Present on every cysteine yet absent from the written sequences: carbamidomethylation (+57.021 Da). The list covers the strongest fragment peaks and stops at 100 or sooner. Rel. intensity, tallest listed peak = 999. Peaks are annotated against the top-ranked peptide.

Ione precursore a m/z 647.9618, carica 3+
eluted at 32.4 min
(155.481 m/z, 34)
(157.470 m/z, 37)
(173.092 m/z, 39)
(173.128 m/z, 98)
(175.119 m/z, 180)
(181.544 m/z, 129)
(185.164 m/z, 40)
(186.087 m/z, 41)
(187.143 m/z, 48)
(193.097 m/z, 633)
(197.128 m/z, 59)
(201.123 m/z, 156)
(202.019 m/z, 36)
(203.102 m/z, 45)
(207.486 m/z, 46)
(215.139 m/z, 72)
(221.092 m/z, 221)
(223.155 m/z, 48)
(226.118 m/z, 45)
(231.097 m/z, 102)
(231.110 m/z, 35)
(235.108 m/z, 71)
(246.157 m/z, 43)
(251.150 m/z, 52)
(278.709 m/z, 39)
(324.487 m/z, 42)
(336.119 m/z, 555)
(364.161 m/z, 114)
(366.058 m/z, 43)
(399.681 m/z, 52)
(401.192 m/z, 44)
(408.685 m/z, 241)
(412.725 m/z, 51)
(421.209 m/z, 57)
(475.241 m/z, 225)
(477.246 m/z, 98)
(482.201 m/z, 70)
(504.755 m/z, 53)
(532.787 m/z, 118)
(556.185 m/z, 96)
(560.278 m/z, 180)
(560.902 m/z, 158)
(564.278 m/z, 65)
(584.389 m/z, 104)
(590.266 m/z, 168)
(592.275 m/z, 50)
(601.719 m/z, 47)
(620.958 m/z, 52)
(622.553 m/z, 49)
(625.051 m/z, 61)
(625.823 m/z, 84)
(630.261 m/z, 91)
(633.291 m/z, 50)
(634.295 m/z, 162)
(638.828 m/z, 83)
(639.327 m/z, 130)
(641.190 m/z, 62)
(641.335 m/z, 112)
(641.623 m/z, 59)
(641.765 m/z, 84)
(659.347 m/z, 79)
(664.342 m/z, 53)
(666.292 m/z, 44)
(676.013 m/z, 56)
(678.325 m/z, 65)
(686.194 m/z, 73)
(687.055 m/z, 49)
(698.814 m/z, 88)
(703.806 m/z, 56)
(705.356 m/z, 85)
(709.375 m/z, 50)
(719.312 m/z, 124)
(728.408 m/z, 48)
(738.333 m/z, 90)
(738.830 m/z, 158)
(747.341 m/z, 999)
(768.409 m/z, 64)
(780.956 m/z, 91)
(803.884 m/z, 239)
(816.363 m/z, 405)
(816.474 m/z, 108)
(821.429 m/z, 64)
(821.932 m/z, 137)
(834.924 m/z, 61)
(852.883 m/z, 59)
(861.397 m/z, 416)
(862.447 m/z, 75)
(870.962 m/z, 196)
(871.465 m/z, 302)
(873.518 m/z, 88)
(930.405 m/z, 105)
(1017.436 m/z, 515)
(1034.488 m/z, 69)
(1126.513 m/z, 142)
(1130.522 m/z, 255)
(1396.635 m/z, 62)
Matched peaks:
* 747.341 = y(12)^2+
* 193.097 = a(2)
* 336.119 = b(3)
* 1017.436 = y(8)
* 861.397 = y(14)^2+
* 816.363 = y(6)
* 1130.522 = y(9)
* 408.685 = y(6)^2+
* 803.884 = y(13)^2+
* 475.241 = y(3)
* 221.092 = b(2)
* 175.119 = y(1)
* 590.266 = y(4)
* 634.295 = y(10)^2+
* 738.830 = y(12)-NH3^2+
* 201.123 = int(IS)
* 1126.513 = b(10)
* 719.312 = y(5)
* 364.161 = int(PEH)
* 930.405 = y(7)
* 173.128 = int(IS-CO)
* 477.246 = int(LPEH)
* 738.333 = y(12)-H2O^2+
* 698.814 = y(11)^2+
* 564.278 = int(PEHIS)
* 1396.635 = y(11)
* 852.883 = y(14)-NH3^2+
* 251.150 = int(HI)
* 399.681 = y(6)-H2O^2+
* 223.155 = int(HI-CO)
Potential peptides:
#1 GYDLPEHISNPEDYHR | very strong
Mods: none
Intensity explained: 58%
Bonds covered: 13 of 15
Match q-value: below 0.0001
Protein match: Interferon regulatory factor 4 (IRF4, Q15306)
Location: 427-442
Taxon: Homo sapiens
Order not fixed by the main ion series: G1-Y2, Y14-H15

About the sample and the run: Organism: Homo sapiens. Experimental condition: strain: JVM2; material: nuclear protein extract; genotype: BioID2-SOX11 fusion; treatment: doxycycline 0.1 ug/mL and biotin 50 uM; time: 24 h; extract: streptavidin pull-down of biotinylated proteins. Enzymatic digestion was performed using trypsin. Spectra were recorded on Orbitrap Fusion Lumos using HCD fragmentation.